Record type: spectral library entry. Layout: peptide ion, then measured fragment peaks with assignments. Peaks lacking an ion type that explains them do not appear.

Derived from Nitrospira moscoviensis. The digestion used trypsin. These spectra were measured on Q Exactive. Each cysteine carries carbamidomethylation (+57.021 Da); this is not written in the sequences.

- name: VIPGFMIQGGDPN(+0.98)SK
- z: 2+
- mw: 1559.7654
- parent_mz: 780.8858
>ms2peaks
120.080/307 = imm. F
129.102/408 = y1-18
130.085/137 = y1-17
147.112/259 = y1
185.164/527 = a2
213.158/137 = b2
234.144/631 = y2
302.148/723 = int PGF
428.214/107 = y4-18
433.188/480 = int PGFM
446.222/999 = y4
546.273/174 = int PGFMI
674.331/115 = int PGFMIQ
674.814/131 = y13^2+
675.292/374 = y7
785.346/99 = y8-18
786.327/204 = y8-17
803.354/125 = y8
916.427/235 = y9
1047.481/124 = y10
1194.540/97 = y11
1251.559/110 = y12
1348.606/124 = y13
Estimated confidence: confident